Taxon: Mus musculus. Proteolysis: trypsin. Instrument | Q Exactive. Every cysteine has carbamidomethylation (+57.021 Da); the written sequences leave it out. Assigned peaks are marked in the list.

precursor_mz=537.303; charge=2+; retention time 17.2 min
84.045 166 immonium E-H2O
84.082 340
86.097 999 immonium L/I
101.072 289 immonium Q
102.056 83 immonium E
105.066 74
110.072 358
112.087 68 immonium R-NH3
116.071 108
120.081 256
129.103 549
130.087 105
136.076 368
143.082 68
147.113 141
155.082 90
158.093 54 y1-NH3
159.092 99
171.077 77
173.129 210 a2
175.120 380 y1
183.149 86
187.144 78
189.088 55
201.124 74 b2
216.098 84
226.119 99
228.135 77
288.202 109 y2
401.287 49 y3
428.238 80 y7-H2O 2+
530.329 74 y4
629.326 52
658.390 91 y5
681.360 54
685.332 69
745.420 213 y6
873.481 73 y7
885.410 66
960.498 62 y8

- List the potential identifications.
  - LSQSQEILR (confident, 99%)

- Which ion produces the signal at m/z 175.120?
  m/z 175.120: y1, the last residue (R), charge 1+.

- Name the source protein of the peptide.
  V-type proton ATPase 116 kDa subunit a 2 (Atp6v0a2, P15920), residues 437 to 445.